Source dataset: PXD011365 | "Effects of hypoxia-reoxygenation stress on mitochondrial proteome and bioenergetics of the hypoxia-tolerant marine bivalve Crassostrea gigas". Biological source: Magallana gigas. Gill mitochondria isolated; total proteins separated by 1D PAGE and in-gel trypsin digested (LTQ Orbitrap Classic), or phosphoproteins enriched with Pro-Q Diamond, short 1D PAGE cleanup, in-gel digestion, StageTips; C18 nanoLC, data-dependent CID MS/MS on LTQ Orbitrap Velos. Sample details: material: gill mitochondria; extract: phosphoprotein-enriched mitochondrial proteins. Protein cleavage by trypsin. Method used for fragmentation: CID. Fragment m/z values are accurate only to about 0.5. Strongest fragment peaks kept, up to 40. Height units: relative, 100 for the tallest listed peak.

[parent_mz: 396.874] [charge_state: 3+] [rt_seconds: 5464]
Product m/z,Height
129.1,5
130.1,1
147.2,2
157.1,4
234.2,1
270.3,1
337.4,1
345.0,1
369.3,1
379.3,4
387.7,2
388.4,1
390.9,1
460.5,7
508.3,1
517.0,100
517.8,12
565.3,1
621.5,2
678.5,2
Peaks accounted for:
460.5 → y7++
517.0 → y8++
157.1 → b2+
379.3 → y3-H2O+
387.7 → b7-H2O++
Top candidate: GVLMDFELHK
Probability: 90%
Formula: C54H85N13O15S; Monoisotopic mass: 1187.6009 Da; Matched intensity: 77%; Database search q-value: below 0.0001